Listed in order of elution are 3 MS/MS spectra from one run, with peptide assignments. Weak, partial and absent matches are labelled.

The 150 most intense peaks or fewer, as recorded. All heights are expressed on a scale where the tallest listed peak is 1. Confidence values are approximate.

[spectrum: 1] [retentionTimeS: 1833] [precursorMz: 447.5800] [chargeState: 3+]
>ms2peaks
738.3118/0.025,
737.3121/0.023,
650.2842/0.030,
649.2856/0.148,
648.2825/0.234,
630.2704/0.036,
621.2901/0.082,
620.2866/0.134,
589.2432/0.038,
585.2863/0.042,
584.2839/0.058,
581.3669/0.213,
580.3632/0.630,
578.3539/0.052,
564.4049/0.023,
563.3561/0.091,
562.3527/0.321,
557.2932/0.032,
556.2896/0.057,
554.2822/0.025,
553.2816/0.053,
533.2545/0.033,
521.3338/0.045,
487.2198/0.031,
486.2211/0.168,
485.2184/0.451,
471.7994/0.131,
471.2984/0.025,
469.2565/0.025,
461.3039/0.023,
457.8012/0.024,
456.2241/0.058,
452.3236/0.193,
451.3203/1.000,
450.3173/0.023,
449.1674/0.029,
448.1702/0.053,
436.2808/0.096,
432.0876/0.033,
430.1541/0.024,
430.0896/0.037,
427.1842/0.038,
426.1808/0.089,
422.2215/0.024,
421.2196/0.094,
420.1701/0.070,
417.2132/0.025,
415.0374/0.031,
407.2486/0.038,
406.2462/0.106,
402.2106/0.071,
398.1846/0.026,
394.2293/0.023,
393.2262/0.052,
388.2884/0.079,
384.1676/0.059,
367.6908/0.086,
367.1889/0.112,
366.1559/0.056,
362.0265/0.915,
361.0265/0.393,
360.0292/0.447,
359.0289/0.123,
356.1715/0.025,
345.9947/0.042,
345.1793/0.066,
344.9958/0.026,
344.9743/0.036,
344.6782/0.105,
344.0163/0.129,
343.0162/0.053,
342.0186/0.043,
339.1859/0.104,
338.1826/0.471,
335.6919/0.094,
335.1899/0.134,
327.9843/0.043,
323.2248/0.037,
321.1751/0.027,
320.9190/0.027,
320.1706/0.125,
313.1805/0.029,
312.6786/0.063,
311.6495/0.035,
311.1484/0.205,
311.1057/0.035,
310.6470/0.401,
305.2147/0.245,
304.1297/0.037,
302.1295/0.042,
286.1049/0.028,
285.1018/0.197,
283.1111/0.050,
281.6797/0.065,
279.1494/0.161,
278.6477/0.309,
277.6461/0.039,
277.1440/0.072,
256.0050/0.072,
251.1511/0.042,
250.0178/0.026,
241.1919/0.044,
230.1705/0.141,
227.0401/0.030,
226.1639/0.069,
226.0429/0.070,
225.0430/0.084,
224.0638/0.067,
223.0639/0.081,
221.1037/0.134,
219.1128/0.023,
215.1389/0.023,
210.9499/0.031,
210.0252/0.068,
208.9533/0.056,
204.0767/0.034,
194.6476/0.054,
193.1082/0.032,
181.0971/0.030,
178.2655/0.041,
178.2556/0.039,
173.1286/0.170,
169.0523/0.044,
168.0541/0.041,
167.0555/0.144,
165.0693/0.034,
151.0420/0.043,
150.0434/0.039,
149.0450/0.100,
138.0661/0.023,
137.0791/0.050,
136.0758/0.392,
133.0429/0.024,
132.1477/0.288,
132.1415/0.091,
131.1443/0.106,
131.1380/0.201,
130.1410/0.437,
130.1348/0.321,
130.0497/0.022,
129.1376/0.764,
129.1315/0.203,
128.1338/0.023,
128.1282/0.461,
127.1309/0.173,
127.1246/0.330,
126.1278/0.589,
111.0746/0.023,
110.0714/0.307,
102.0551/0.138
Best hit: SLHM[+15.9949]YLEK[+304.2071]
Match confidence: 0.95
Identified fragments:
102.0551: imm(E)
110.0714: imm(H)
111.0746: imm(H) M+1
126.1278: reporter ion
127.1246: reporter ion
127.1309: reporter ion
128.1282: reporter ion
128.1338: reporter ion
129.1315: reporter ion
129.1376: reporter ion
130.1348: reporter ion
130.1410: reporter ion
131.1380: reporter ion
131.1443: reporter ion
132.1415: reporter ion
132.1477: reporter ion
136.0758: imm(Y)
137.0791: imm(Y) M+1
173.1286: a2
226.1639: y1²⁺
281.6797: y2-H2O²⁺
305.2147: tag ion
320.1706: b3-H2O
321.1751: b3-H2O M+1
335.1899: y5³⁺
338.1826: b3
339.1859: b3 M+1
398.1846: internal-LHM[+15.9949]
421.2196: b4-CH4SO
422.2215: b4-CH4SO M+1
451.3203: y1
452.3236: y1 M+1
485.2184: b4
486.2211: b4 M+1
487.2198: b4 M+2
562.3527: y2-H2O
563.3561: y2-H2O M+1
580.3632: y2
581.3669: y2 M+1
584.2839: b5-CH4SO
585.2863: b5-CH4SO M+1
620.2866: a5
621.2901: a5 M+1
630.2704: b5-H2O
648.2825: b5
649.2856: b5 M+1
650.2842: b5 M+2

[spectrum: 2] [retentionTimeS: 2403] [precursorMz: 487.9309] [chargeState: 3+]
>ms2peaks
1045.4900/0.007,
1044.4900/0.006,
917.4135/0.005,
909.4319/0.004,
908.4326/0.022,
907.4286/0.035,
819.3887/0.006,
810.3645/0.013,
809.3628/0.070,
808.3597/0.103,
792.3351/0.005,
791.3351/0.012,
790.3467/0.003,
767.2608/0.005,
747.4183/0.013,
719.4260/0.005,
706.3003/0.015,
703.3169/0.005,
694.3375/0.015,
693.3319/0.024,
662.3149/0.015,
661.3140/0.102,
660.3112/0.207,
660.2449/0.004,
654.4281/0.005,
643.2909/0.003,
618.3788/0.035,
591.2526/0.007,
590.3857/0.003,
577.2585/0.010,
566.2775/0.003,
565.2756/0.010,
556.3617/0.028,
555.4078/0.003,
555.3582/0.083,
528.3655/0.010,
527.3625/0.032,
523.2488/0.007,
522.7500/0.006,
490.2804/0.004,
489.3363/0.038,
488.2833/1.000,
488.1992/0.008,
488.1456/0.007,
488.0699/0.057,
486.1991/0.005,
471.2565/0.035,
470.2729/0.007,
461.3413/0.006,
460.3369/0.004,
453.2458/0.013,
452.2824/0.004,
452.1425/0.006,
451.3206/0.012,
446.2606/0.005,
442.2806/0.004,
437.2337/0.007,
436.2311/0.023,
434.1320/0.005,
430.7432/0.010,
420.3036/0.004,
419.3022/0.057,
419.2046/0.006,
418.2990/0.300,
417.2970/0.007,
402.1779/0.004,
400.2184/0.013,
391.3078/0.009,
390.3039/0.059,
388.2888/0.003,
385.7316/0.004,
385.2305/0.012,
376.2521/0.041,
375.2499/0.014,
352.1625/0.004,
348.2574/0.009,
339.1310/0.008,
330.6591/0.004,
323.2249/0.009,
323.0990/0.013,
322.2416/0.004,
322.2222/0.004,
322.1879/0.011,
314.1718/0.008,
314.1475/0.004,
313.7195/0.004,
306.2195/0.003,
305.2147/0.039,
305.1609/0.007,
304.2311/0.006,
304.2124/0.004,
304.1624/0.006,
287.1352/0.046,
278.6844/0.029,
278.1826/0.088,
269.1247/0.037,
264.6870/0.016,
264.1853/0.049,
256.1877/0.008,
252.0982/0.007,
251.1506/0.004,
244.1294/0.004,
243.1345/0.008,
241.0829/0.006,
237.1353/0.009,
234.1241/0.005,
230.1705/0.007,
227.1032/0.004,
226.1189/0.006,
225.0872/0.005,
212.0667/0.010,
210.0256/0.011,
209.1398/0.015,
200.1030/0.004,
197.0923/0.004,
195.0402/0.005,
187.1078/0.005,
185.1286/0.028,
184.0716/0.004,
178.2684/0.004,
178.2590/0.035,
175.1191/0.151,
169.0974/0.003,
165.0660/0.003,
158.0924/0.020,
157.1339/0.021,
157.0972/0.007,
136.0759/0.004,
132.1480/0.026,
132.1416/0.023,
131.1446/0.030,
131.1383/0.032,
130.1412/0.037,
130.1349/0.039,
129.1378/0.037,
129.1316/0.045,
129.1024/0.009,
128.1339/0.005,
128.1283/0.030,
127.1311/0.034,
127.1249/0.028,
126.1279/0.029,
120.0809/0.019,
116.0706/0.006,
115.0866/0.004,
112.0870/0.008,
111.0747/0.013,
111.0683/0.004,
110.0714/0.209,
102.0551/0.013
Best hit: [+304.2071]-LHVDQENFR
Match confidence: 0.75
Identified fragments:
102.0551: imm(E)
110.0714: imm(H)
111.0747: imm(H) M+1
112.0870: imm(R-NH3)
120.0809: imm(F)
126.1279: reporter ion
127.1249: reporter ion
127.1311: reporter ion
128.1283: reporter ion
128.1339: reporter ion
129.1316: reporter ion
129.1378: reporter ion
130.1349: reporter ion
130.1412: reporter ion
131.1383: reporter ion
131.1446: reporter ion
132.1416: reporter ion
132.1480: reporter ion
158.0924: y1-NH3
175.1191: y1
209.1398: internal-HV-CO
237.1353: internal-HV
278.1826: b2²⁺
278.6844: b2²⁺ M+1
305.1609: y2-NH3
305.2147: tag ion
306.2195: tag ion M+1
322.1879: y2
352.1625: internal-HVD
385.2305: b4²⁺
385.7316: b4²⁺ M+1
390.3039: a1
391.3078: a1 M+1
418.2990: b1
419.2046: y3-NH3
419.3022: b1 M+1
420.3036: b1 M+2
436.2311: y3
437.2337: y3 M+1
522.7500: y8²⁺
523.2488: y8²⁺ M+1
527.3625: a2
528.3655: a2 M+1
555.3582: b2
556.3617: b2 M+1
565.2756: y4
566.2775: y4 M+1
654.4281: b3
693.3319: y5
694.3375: y5 M+1
790.3467: y6-H2O
791.3351: y6-NH3
792.3351: y6-NH3 M+1
808.3597: y6
809.3628: y6 M+1
810.3645: y6 M+2
907.4286: y7
908.4326: y7 M+1
909.4319: y7 M+2
1044.4900: y8
1045.4900: y8 M+1

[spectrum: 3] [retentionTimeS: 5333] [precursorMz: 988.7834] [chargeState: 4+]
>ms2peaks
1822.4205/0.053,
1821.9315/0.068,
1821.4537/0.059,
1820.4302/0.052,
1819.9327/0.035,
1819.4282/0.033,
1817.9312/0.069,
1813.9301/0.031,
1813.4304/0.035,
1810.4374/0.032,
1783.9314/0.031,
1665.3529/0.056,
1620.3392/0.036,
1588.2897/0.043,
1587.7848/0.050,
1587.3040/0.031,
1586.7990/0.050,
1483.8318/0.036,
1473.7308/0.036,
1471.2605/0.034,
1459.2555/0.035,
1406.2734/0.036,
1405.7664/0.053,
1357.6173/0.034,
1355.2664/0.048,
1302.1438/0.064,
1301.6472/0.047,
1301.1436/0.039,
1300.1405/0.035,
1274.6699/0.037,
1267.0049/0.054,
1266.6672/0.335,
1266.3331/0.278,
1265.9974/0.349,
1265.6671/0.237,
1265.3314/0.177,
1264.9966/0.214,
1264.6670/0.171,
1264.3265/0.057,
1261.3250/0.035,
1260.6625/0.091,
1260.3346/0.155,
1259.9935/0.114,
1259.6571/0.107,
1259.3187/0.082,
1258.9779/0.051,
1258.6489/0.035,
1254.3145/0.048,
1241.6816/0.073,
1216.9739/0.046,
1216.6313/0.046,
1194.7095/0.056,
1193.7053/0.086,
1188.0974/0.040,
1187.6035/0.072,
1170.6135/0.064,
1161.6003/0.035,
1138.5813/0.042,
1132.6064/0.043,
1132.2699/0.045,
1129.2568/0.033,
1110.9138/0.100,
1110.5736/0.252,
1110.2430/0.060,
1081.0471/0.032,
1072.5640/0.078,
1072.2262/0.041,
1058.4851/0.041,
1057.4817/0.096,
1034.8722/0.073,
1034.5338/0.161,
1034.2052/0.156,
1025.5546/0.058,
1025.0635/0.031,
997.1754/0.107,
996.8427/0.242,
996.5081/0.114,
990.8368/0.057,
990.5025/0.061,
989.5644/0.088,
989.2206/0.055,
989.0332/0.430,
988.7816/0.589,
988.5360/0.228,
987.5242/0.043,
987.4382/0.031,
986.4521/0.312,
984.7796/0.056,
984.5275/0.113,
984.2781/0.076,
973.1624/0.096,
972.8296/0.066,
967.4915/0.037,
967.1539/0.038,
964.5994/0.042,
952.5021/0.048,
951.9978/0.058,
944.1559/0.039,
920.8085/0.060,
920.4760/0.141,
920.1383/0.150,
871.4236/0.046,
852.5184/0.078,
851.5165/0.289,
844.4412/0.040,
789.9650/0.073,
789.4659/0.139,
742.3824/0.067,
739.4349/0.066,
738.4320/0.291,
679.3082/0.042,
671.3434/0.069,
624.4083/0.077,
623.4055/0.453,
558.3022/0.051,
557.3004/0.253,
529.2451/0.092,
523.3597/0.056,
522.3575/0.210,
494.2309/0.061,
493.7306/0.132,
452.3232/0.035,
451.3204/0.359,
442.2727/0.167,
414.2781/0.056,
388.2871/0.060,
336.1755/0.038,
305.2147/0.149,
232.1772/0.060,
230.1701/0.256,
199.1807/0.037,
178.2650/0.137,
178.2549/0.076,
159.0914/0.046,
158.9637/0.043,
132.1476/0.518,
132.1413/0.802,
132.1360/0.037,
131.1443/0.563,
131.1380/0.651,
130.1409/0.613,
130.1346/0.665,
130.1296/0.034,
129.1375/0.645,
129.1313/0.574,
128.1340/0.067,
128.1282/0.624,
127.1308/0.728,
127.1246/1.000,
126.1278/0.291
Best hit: [+304.2071]-HDNAEDAWNLK[+304.2071]QEVDRLDASAILDTAK[+304.2071] at M+1
Match confidence: 0.45
Alternative assignments: [+304.2071]-HDNAEDAWNLK[+304.2071]Q[+0.9840]EVDRLDASAILDTAK[+304.2071] [0.40]
Identified fragments (best match):
126.1278: reporter ion
127.1246: reporter ion
127.1308: reporter ion
128.1282: reporter ion
128.1340: reporter ion
129.1313: reporter ion
129.1375: reporter ion
130.1296: reporter ion
130.1346: reporter ion
130.1409: reporter ion
131.1380: reporter ion
131.1443: reporter ion
132.1360: reporter ion
132.1413: reporter ion
132.1476: reporter ion
159.0914: imm(W)
305.2147: tag ion
336.1755: b3²⁺
414.2781: a1
442.2727: b1
451.3204: y1
452.3232: y1 M+1
493.7306: b6²⁺
494.2309: b6²⁺ M+1
522.3575: y2
523.3597: y2 M+1
529.2451: b7²⁺
557.3004: b2
558.3022: b2 M+1
623.4055: y3
624.4083: y3 M+1
671.3434: b3
679.3082: b9²⁺
738.4320: y4
739.4349: y4 M+1
742.3824: b4
789.4659: y12²⁺
789.9650: y12²⁺ M+1
851.5165: y5
852.5184: y5 M+1
871.4236: b5
920.1383: b18³⁺
920.4760: b18³⁺ M+1
920.8085: b18³⁺ M+2
951.9978: b11²⁺
952.5021: b11²⁺ M+1
964.5994: y6
972.8296: b20³⁺
973.1624: b20³⁺ M+1
984.2781: precursor-NH3⁴⁺
984.5275: precursor-NH3⁴⁺ M+1
984.7796: precursor-NH3⁴⁺ M+2
986.4521: b6
988.5360: precursor⁴⁺
988.7816: precursor⁴⁺ M+1
989.0332: precursor⁴⁺ M+2
996.5081: b21³⁺
996.8427: b21³⁺ M+1
997.1754: b21³⁺ M+2
1025.0635: y16²⁺
1034.2052: b22³⁺
1034.5338: b22³⁺ M+1
1034.8722: b22³⁺ M+2
1057.4817: b7
1058.4851: b7 M+1
1110.2430: b24³⁺
1110.5736: b24³⁺ M+1
1110.9138: b24³⁺ M+2
1132.2699: y25³⁺
1132.6064: y25³⁺ M+1
1170.6135: y26³⁺
1187.6035: b15²⁺
1188.0974: b15²⁺ M+1
1193.7053: y9
1194.7095: y9 M+1
1357.6173: b9

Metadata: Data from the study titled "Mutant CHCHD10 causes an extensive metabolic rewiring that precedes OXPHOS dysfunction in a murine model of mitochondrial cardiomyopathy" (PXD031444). Derived from Mus musculus. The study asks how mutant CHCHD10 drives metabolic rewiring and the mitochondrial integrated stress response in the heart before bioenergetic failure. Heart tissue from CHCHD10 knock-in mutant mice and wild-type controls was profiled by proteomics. Protein cleavage by trypsin. Instrument used: Orbitrap Fusion Lumos. Fragmentation used: HCD.